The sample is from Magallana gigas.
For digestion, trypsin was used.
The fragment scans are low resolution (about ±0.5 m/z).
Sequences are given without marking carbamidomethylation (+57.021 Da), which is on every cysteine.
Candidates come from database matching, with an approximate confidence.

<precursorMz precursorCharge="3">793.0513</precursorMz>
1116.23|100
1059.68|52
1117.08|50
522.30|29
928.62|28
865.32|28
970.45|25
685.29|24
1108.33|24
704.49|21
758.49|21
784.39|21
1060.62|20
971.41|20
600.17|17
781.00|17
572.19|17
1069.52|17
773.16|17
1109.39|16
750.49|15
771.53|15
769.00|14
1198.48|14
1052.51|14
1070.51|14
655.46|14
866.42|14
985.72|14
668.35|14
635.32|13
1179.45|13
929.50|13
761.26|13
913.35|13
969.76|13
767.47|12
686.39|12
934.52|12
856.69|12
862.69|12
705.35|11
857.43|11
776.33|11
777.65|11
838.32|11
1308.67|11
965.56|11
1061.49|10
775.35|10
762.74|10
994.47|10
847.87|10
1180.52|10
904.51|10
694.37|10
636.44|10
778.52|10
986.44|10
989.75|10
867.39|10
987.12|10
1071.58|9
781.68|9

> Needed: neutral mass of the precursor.
First m/z − 1.00728, then × 3: 2376.132 Da.

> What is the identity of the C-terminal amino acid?
K (lysine).

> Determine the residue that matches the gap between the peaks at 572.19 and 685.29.
With a residue mass of 113.08, leucine or isoleucine (L/I) matches the gap of 113.10.

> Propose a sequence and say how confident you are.
TNLNEIGDIVEADQDDLDFLK (99%)

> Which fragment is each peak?
y4 = 522.30, b5 = 572.19, y5 = 635.32, b6 = 685.29, b6 iso1 = 686.39, y12^2+ = 704.49, y6 = 750.49, b8 = 857.43, y7 = 865.32, y7 iso1 = 866.42, b17^2+ = 928.62, b9 = 970.45, b19^2+ = 1059.68, b10 = 1069.52, b10 iso1 = 1070.51, y9 = 1108.33, y9 iso1 = 1109.39, b20^2+ = 1116.23, y10 = 1179.45, y10 iso1 = 1180.52, b11 = 1198.48, y11 = 1308.67

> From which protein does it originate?
MAGUK p55 subfamily member 2 (CGI_10022462, K1R4J0), residues 281 to 301; it is shared, with other genes numbering 1.